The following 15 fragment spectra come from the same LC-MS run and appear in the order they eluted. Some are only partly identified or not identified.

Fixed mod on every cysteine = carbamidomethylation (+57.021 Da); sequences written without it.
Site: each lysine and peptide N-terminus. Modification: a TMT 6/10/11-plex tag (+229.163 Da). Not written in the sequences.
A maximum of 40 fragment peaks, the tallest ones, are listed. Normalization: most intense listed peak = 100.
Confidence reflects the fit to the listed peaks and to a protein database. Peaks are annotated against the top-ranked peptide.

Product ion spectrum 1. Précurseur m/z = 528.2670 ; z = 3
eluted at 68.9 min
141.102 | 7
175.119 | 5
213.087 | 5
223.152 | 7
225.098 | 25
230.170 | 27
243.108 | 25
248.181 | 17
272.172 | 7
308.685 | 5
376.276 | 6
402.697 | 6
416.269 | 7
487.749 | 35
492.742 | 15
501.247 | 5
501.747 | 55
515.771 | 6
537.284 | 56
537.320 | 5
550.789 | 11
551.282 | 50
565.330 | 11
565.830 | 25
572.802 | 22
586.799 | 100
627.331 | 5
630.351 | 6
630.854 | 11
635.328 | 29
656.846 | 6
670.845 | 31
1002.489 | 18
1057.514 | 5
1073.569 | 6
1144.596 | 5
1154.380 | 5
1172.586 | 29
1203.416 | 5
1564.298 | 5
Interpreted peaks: y2-H2O = 225.098, whole tag = 230.170, y2 = 243.108, b4^2 = 402.697, b6-H2O^2 = 492.742, b6^2 = 501.747, b7^2 = 551.282, b8^2 = 586.799, b3-NH3 = 627.331, b9^2 = 635.328, b10^2 = 670.845, b6 = 1002.489, a8 = 1144.596, b8 = 1172.586
Rank 1: ERECPTVAPAHS (prob. 99%)

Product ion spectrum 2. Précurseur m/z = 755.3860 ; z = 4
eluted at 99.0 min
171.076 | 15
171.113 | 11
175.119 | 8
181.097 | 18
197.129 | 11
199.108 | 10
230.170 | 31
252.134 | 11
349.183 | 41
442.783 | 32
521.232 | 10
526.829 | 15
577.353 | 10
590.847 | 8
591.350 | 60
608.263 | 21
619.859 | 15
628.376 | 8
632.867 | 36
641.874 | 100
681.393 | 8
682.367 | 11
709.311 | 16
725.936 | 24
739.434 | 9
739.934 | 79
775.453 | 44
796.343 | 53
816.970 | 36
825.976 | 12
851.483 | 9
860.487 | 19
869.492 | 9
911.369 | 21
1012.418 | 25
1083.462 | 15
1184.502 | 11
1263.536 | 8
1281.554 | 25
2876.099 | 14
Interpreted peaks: internal VA = 171.113, y1 = 175.119, internal TP-H2O = 181.097, internal PV = 197.129, internal TP = 199.108, whole tag = 230.170, y3 = 349.183, b4^2 = 442.783, y5 = 521.232, b6^2 = 526.829, b7^2 = 591.350, y6 = 608.263, b8-H2O^2 = 632.867, b8^2 = 641.874, b9-H2O^2 = 681.393, y7 = 709.311, b10^2 = 739.934, b11^2 = 775.453, y8 = 796.343, b12-H2O^2 = 816.970, b12^2 = 825.976, b13-H2O^2 = 860.487, b13^2 = 869.492, y9 = 911.369, y10 = 1012.418, y11 = 1083.462, y12 = 1184.502, y13-H2O = 1263.536, y13 = 1281.554
Rank 1: PAEKPAETPVATSPTATDSTSGDSSR (prob. 99%)

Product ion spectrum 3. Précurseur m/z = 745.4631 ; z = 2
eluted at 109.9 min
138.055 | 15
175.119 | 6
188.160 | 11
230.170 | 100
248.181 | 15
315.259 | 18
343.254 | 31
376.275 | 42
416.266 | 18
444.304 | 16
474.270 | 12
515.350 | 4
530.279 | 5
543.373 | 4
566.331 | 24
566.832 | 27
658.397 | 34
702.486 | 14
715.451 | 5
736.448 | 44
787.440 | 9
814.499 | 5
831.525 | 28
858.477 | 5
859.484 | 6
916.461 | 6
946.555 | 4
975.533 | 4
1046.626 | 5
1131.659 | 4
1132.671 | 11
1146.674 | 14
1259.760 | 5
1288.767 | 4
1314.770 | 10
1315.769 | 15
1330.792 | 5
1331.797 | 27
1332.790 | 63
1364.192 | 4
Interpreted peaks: whole tag = 230.170, a1 = 315.259, b1 = 343.254, y1 = 376.275, y5^2 = 416.266, b2 = 444.304, y2-NH3 = 515.350, b3 = 543.373, b4 = 658.397, y4 = 702.486, parent-NH3^2 = 736.448, b5 = 787.440, y5-NH3 = 814.499, y5 = 831.525, b6 = 858.477, b6 isotope = 859.484, y6 = 946.555, y8 = 1146.674
Rank 1: LTVDEAVRK with an M+1 precursor (prob. 99%)

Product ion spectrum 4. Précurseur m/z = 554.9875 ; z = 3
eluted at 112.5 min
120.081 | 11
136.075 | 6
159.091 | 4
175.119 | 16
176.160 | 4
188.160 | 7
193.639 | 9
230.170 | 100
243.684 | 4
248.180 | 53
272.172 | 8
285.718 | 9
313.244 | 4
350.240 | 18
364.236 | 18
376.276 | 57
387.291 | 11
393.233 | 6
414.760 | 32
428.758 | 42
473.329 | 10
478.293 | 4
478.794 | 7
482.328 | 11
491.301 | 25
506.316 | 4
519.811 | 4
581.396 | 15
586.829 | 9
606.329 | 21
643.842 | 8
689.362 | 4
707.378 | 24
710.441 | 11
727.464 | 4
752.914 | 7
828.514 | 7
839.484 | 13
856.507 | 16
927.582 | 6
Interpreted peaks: b1^2 = 193.639, whole tag = 230.170, b4^2 = 364.236, y1 = 376.276, b5^2 = 428.758, b6^2 = 478.293, b6^2 isotope = 478.794, b2-NH3 = 482.328, y2 = 491.301, b7-H2O^2 = 519.811, b3-NH3 = 581.396, y3 = 606.329, b9^2 = 643.842, y4-H2O = 689.362, y4 = 707.378, b4-NH3 = 710.441, b4 = 727.464, a5 = 828.514, b5-NH3 = 839.484, b5 = 856.507
Rank 1: RLVEEVTDDK with an M+1 precursor (prob. 99%)

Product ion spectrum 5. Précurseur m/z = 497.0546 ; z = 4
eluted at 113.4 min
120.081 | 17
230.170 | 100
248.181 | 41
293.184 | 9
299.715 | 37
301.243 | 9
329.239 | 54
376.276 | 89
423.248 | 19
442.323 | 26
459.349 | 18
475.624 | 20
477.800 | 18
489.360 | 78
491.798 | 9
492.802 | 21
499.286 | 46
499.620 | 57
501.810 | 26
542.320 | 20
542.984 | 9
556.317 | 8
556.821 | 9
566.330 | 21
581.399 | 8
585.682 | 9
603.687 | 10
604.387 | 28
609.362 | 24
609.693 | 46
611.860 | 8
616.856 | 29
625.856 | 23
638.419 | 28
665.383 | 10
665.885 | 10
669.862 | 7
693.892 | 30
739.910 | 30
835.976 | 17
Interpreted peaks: whole tag = 230.170, b3^2 = 299.715, a1 = 301.243, b1 = 329.239, y1 = 376.276, b9^3 = 423.248, b2 = 442.323, y2 = 489.360, b7^2 = 491.798, y6-H2O^2 = 492.802, b11^3 = 499.286, b11^3 isotope = 499.620, y6^2 = 501.810, b8^2 = 556.317, b8^2 isotope = 556.821, y7^2 = 566.330, b3-NH3 = 581.399, y3 = 604.387, y8^2 = 616.856, b9-NH3^2 = 625.856, b4-NH3 = 638.419, y9^2 = 665.383, y9^2 isotope = 665.885, y10^2 = 693.892, b11-NH3^2 = 739.910
Rank 1: VLRGPTEERLDIK with an M+1 precursor (prob. 99%)

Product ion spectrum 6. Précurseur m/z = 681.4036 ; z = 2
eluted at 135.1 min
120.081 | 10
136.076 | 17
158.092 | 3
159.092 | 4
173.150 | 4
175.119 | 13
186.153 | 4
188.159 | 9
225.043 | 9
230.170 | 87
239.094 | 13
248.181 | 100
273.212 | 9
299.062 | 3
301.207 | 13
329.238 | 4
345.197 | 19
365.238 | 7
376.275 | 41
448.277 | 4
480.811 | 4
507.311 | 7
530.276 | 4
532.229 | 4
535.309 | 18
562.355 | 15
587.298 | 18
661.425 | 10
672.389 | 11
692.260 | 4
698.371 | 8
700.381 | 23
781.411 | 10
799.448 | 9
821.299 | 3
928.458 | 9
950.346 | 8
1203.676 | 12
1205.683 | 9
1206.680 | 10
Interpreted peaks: W immonium = 159.092, whole tag = 230.170, b1 = 345.197, y1 = 376.275, b3 = 530.276, y2 = 562.355, b4 = 587.298, y3 = 661.425, parent-NH3^2 = 672.389, b5 = 700.381, b6 = 799.448
Rank 1: DANGIVWK with an M+1 precursor (prob. 99%)

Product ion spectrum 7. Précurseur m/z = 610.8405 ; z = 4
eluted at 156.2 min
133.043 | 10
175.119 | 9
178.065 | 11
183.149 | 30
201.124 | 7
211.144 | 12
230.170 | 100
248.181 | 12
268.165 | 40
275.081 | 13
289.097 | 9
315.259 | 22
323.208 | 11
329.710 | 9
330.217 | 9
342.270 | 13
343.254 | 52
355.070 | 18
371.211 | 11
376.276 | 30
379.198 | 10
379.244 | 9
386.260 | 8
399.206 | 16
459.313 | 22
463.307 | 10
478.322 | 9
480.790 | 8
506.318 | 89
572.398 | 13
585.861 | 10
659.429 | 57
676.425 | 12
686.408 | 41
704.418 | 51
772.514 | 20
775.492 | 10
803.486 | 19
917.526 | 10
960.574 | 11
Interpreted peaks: C(cam) immonium = 133.043, whole tag = 230.170, internal PLG = 268.165, a1 = 315.259, b1 = 343.254, y1 = 376.276, internal PLGM = 399.206, y2-CH4SO = 459.313, a2 = 478.322, b2 = 506.318, y3-CH4SO = 572.398, y4-CH4SO = 659.429, a4 = 676.425, b4-H2O = 686.408, b4 = 704.418, y5-CH4SO = 772.514, a5 = 775.492, b5 = 803.486, b6 = 917.526, y7-CH4SO = 960.574
Rank 1: IYPTVNCQPLGMISLM[+15.9949]K with an M+1 precursor (prob. 40%); IYPTVNCQPLGM[+15.9949]ISLMK with an M+1 precursor (prob. 20%)
The fragments leave the site open.

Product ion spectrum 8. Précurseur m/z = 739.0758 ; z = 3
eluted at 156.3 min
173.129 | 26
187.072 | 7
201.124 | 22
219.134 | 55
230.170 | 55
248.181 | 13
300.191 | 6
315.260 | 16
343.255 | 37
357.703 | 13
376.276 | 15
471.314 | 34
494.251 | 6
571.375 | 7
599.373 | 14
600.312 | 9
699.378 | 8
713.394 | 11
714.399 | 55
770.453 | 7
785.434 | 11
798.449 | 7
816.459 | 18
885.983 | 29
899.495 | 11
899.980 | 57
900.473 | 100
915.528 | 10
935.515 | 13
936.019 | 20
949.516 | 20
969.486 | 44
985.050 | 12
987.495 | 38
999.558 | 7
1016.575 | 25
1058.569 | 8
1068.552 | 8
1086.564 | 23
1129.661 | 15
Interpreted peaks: internal DA = 187.072, y2-H2O = 201.124, y2 = 219.134, whole tag = 230.170, y3-H2O = 300.191, a1 = 315.260, b1 = 343.255, b2 = 471.314, a3 = 571.375, b3 = 599.373, b4 = 714.399, b5 = 785.434, y8-H2O = 798.449, y8 = 816.459, b15^2 = 899.980, y9 = 915.528, b16^2 = 949.516, b7-H2O = 969.486, b7 = 987.495, y10-NH3 = 999.558, y10 = 1016.575, a8 = 1058.569, b8-H2O = 1068.552, b8 = 1086.564, y11 = 1129.661
Rank 1: IQQDADSVITVGRGEVVTV (prob. 99%)

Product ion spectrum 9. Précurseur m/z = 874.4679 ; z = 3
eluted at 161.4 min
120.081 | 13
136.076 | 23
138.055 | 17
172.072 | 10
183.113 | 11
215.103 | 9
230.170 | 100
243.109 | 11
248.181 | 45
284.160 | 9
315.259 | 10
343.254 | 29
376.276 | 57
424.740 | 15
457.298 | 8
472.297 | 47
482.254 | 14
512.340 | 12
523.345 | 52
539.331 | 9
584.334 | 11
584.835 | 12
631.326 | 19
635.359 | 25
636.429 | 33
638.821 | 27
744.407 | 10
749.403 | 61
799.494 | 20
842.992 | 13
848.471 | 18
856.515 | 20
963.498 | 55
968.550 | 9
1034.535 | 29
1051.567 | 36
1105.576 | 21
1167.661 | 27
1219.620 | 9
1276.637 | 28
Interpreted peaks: F immonium = 120.081, Y immonium = 136.076, internal NG = 172.072, internal VD = 215.103, whole tag = 230.170, internal ANG = 243.109, a1 = 315.259, b1 = 343.254, y1 = 376.276, b2 = 472.297, y2 = 523.345, b3 = 635.359, y3 = 636.429, b4 = 749.403, y4 = 799.494, b5 = 848.471, y5 = 856.515, b6 = 963.498, b7 = 1034.535, b8 = 1105.576, y8-CH4SO = 1167.661, b9 = 1219.620, b10 = 1276.637
Rank 1: LEYNVDAANGIVM[+15.9949]EGYLFK with an M+1 precursor (prob. 99%)

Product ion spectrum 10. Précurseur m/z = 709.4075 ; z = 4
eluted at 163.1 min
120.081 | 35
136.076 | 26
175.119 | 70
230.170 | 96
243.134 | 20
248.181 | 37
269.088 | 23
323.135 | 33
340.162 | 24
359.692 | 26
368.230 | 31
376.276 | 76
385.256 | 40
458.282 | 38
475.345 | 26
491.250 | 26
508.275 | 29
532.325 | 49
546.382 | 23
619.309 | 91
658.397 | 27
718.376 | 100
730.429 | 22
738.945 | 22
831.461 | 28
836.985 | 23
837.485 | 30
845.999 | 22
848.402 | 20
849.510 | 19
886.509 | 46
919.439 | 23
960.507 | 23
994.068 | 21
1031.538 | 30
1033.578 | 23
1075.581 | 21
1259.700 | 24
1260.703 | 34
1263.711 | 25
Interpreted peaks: y1 = 175.119, whole tag = 230.170, y3-NH3 = 368.230, y3 = 385.256, b2 = 491.250, b3 = 619.309, b4 = 718.376, y12-NH3^2 = 730.429, y12^2 = 738.945, b5 = 831.461, y14-NH3^2 = 836.985, y14-NH3^2 isotope = 837.485, b6 = 960.507, b7 = 1031.538
Rank 1: TCQVLEALNVLVNRPNIREPLR with an M+1 precursor (prob. 85%)

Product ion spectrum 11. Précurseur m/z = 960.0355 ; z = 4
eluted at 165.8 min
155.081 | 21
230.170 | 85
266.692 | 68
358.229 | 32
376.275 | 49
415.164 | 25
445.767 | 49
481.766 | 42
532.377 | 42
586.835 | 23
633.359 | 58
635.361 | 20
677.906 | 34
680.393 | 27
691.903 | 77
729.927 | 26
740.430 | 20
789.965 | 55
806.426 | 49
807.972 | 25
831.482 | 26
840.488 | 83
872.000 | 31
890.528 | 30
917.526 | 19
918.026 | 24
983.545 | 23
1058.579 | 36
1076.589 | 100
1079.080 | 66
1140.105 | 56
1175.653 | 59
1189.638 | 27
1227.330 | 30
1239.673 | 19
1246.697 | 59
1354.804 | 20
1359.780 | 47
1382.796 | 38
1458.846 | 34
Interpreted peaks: internal PG = 155.081, whole tag = 230.170, y2^2 = 266.692, b1 = 358.229, y1 = 376.275, internal PGME = 415.164, y6^2 = 445.767, b6^2 = 481.766, y2 = 532.377, b8^2 = 586.835, b9^2 = 635.361, y11^2 = 680.393, b10^2 = 691.903, y12^2 = 729.927, b11^2 = 740.430, b12^2 = 789.965, b5 = 806.426, y14^2 = 807.972, b13-H2O^2 = 831.482, b13^2 = 840.488, y16^2 = 872.000, y6 = 890.528, b15^2 = 917.526, b15^2 isotope = 918.026, b7-NH3 = 1058.579, y8 = 1076.589, y20^2 = 1079.080, b20^2 = 1140.105, y9 = 1175.653, b21^2 = 1189.638, y10 = 1246.697, a10 = 1354.804, y11 = 1359.780, b10 = 1382.796, y12 = 1458.846
Rank 1: QGLYDRLPPLPVTPGMEGAGVVIAVGEGVSDRK with an M+1 precursor (prob. 99%)

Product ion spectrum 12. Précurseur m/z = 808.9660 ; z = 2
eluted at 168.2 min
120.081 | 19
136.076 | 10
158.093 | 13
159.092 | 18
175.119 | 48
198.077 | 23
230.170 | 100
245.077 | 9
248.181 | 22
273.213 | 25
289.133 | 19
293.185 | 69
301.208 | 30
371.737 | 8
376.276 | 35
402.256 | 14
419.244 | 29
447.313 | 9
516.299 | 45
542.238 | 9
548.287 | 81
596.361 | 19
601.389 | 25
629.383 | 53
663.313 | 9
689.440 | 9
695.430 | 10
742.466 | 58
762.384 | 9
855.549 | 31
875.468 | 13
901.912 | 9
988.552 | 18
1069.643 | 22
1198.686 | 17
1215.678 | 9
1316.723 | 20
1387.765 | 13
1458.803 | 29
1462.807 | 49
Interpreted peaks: y1-NH3 = 158.093, y1 = 175.119, whole tag = 230.170, internal DE = 245.077, a1 = 273.213, y2-NH3 = 289.133, b1 = 301.208, b2 = 402.256, y3 = 419.244, b3 = 516.299, y4 = 548.287, a4 = 601.389, b4 = 629.383, y5 = 663.313, b5 = 742.466, y6 = 762.384, b6 = 855.549, y7 = 875.468, y8 = 988.552, b8 = 1069.643, b9 = 1198.686, y10 = 1215.678, y11 = 1316.723
Rank 1: ATNILLVDEIMR (prob. 99%)

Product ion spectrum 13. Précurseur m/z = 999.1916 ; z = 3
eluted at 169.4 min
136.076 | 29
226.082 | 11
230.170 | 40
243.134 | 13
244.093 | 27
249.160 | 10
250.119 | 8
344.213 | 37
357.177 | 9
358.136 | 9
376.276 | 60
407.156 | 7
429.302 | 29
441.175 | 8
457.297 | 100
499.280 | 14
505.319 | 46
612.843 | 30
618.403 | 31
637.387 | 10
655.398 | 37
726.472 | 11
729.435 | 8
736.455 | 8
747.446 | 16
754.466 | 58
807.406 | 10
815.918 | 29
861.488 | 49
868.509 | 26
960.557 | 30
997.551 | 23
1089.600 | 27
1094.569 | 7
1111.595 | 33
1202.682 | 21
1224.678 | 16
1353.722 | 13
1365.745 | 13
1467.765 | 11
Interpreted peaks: Y immonium = 136.076, internal NE-H2O = 226.082, whole tag = 230.170, internal LE = 243.134, internal NE = 244.093, b1 = 344.213, internal ENL = 357.177, internal NEN = 358.136, y1 = 376.276, internal ENY = 407.156, a2 = 429.302, internal NYY = 441.175, b2 = 457.297, y2 = 505.319, y3 = 618.403, b4-H2O = 637.387, b4 = 655.398, a5 = 726.472, y4-H2O = 729.435, b5-H2O = 736.455, y4 = 747.446, b5 = 754.466, y5 = 861.488, b6 = 868.509, y6 = 960.557, b7 = 997.551, y7 = 1089.600, b8-NH3 = 1094.569, b8 = 1111.595, y8 = 1202.682, b9 = 1224.678, b10 = 1353.722, y9 = 1365.745, b11 = 1467.765
Rank 1: NIPTVNENLENYYLEVNQ[+0.9840]LEK (prob. 95%); NIPTVNENLENYYLEVN[+0.9840]QLEK (prob. 5%)
The fragments leave the site open.

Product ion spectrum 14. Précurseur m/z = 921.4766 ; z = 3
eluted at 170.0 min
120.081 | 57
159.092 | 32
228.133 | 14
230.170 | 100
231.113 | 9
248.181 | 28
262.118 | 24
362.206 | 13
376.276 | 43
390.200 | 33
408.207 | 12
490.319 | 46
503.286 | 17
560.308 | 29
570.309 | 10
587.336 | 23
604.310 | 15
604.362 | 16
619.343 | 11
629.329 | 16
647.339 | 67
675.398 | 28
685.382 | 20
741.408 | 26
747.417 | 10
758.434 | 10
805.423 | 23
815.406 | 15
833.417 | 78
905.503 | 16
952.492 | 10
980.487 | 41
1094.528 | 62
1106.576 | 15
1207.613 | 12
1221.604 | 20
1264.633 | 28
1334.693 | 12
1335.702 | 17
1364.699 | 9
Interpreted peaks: F immonium = 120.081, W immonium = 159.092, internal NL = 228.133, whole tag = 230.170, internal FN = 262.118, a1 = 362.206, y1 = 376.276, b1 = 390.200, y2 = 490.319, b2 = 503.286, b3 = 560.308, y3-NH3 = 587.336, y3 = 604.362, a4 = 619.343, b4-H2O = 629.329, b4 = 647.339, y4 = 675.398, y5-CH4SO = 758.434, a5 = 805.423, b5-H2O = 815.406, b5 = 833.417, y6-CH4SO = 905.503, a6 = 952.492, b6 = 980.487, b7 = 1094.528, y8-CH4SO = 1106.576, b8 = 1207.613, y9-CH4SO = 1221.604, b9 = 1264.633, y10-CH4SO = 1334.693, y10-CH4SO isotope = 1335.702
Rank 1: CLGSWFNLGVLDSNFM[+15.9949]ANNK with an M+1 precursor (prob. 85%)

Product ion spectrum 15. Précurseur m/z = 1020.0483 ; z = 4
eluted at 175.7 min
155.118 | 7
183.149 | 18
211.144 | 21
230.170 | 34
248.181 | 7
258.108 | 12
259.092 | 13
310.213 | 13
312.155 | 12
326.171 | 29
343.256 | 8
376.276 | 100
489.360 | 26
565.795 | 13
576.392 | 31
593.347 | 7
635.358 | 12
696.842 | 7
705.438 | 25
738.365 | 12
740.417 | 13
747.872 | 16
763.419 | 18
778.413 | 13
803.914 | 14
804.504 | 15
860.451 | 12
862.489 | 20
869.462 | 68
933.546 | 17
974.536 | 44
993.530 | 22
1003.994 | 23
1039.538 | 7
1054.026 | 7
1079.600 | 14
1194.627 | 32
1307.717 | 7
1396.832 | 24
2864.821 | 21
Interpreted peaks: internal IP-CO = 183.149, internal IP = 211.144, whole tag = 230.170, internal PIV = 310.213, y1 = 376.276, b7^2 = 565.795, b3 = 635.358, b9^2 = 696.842, b10-H2O^2 = 738.365, b4 = 763.419, y5 = 778.413, b11^2 = 803.914, b12^2 = 860.451, b5 = 862.489, y7 = 974.536, b6 = 993.530, b15^2 = 1003.994, y11 = 1396.832
Rank 1: EYLQVMHFDTLLDDGVINM[+15.9949]SIPIVLPVSAEDK with an M+1 precursor (prob. 80%); EYLQVMHFDTLLDDGVIN[+0.9840]M[+15.9949]SIPIVLPVSAEDK (prob. 5%)
The 1 Da shift has two readings: isotope or deamidation.

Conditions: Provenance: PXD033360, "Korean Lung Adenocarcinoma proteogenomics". The sample was taken from Homo sapiens. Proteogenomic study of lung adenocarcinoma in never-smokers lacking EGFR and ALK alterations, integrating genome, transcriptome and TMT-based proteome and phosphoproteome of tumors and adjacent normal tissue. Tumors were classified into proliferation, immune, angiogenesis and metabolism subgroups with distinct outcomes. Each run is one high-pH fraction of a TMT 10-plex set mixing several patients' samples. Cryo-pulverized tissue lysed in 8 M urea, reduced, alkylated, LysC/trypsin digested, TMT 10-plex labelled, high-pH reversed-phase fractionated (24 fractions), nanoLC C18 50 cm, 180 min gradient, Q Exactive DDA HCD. Conditions of this sample: material: lung tissue; clinical group: never-smoker lung adenocarcinoma without EGFR or ALK alteration; extract: tryptic peptides, high-pH reversed-phase fraction, global proteome; fraction: 4. Digest: trypsin. Note that the data were acquired on Q Exactive with HCD fragmentation.